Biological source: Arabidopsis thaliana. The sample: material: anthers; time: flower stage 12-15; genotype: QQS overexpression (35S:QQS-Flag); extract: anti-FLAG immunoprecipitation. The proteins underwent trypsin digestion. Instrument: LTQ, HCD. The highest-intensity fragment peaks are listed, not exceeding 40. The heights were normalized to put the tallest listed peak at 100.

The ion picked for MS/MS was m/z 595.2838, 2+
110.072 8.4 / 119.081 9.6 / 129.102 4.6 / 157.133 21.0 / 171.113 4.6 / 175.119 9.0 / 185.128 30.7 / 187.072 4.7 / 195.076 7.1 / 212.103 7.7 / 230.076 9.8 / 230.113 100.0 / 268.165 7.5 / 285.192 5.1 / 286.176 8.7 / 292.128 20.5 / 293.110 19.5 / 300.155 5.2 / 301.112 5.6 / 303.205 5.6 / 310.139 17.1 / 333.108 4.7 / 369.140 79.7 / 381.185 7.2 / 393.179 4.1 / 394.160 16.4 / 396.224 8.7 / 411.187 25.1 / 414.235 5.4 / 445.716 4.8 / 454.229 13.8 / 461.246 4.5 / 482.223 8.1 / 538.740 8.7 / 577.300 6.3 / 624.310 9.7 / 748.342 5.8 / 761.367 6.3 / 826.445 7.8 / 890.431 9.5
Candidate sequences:
* LGEEHYNTAR: very high, 99%
Mods: none
Chemical formula: C50H76N16O18
Calculated monoisotopic mass: 1188.5523 Da
Bond coverage: 7 of 9
Measured neutral mass: 1188.553 Da
Stretches of unproven order: N7-A9
Identified fragments: y1 = 175.119 | y4 = 461.246 | y5 = 624.310 | y6 = 761.367 | y6++ = 381.185 | y9++ = 538.740 | b2 = 171.113 | b3 = 300.155 | b4-H2O = 411.187 | imm H = 110.072